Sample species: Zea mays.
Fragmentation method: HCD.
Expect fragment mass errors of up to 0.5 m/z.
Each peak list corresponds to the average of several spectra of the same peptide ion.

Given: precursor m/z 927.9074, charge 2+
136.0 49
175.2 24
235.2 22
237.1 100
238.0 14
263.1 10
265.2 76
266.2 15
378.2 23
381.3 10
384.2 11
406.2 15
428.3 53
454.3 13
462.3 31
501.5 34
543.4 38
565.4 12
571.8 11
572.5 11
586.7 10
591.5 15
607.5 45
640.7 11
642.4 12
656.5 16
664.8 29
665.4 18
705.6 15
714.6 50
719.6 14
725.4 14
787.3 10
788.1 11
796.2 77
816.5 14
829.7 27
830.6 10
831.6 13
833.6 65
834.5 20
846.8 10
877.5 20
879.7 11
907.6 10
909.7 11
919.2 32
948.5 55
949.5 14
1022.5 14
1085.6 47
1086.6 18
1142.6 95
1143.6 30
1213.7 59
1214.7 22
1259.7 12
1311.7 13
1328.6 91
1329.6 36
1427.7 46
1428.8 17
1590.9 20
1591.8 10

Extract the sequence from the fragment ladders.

A neutral mass of 1853.800 Da follows from the precursor at m/z 927.9074 with charge 2+.

y series, read from the C-terminus, starting from water plus a proton (19.018):
y1 175.2: +156.2 = R
y? 462.3: +287.1 = a gap that could be M + R, or T + W
y? 591.5: +129.2 = E
y? 719.6: +128.1 = K/Q
y? 833.6: +114.0 = N
y? 948.5: +114.9 = D
y? 1085.6: +137.1 = H
y? 1142.6: +57.0 = G
y? 1213.7: +71.1 = A
y? 1328.6: +114.9 = D
y? 1427.7: +99.1 = V
Interval from the last y ion to the full peptide (MH+): 427.1 = a stretch that the mass alone does not identify

b series, N-terminal residue first, counted from a proton (1.007):
b2 265.2: +264.2 = a gap that could be T + Y
b3 428.3: +163.1 = Y
b5 642.4: +214.1 = a gap that could be D + V, or L/I + T
b? 907.6: +265.2 = a gap that could be H + K/Q
b? 1022.5: +114.9 = D

The steps fix [264.2]YVDAGHDN(K/Q)E[287.1]R, where a mass stands for residues that they leave open.

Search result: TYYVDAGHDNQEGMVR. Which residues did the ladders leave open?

264.2 Da is TY, whose residues add up to 264.111.
287.1 Da is GMV, whose residues add up to 287.130.
Peptide mass: 1853.800 Da (calculated).

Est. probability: 0.99
Identified fragments:
237.1: a2
1142.6: y10
1328.6: y12
796.2: y14(2+)
265.2: b2
833.6: y7
1213.7: y11
948.5: y8
428.3: b3
714.6: y13(2+)
136.0: imm Y
1085.6: y9
1427.7: y13
607.5: y11(2+)
543.4: y9(2+)
1329.6: y12 isotope
919.2: precursor-18(2+)
462.3: y4
1143.6: y10 isotope
175.2: y1
1214.7: y11 isotope
834.5: y7 isotope
877.5: y15(2+)
1086.6: y9 isotope
1428.8: y13 isotope
591.5: y5
816.5: y7-17
949.5: y8 isotope
1022.5: b9
719.6: y6
454.3: b8(2+)
642.4: b5
571.8: y10(2+)
907.6: b8